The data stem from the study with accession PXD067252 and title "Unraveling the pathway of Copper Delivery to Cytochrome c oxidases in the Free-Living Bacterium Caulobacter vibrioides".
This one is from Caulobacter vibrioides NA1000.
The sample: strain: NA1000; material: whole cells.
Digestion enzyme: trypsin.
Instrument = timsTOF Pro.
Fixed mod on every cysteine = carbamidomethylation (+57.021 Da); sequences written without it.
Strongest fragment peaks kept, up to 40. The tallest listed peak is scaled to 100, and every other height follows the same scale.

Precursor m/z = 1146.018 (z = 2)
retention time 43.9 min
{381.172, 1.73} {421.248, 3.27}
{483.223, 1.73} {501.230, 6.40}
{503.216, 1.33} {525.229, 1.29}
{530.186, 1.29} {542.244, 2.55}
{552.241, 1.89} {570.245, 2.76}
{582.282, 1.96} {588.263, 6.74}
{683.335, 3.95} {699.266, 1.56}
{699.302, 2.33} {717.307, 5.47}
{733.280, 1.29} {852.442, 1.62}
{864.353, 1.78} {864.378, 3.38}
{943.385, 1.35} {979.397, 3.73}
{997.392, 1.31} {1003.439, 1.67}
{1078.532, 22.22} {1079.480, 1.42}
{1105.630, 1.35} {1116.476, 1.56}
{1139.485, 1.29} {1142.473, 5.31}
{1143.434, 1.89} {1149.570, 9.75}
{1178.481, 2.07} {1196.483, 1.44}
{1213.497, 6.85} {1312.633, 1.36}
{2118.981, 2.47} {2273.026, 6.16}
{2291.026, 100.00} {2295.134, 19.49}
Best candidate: GDLSGASEFDYAPEGLTCVFR (99%)
Modifications: only the fixed ones
Monoisotopic mass: 2290.0212 Da
Matched intensity: 76%
Bonds covered: 11 of 20
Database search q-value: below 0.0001
Protein: histidine kinase (CCNA_01755, A0A0H3CA83)
Protein positions: 521-541
Neutral mass: 2290.021 Da
Fragment annotation: 421.248 y3, 483.223 b6-H2O, 501.230 b6, 570.245 b7-H2O, 588.263 b7, 699.302 b8-H2O, 717.307 b8, 852.442 y7, 864.378 b9, 979.397 b10, 1003.439 y18^2, 1078.532 y9, 1142.473 b11, 1149.570 y10, 1213.497 b12, 1312.633 y11, 2118.981 y19, 2291.026 precursor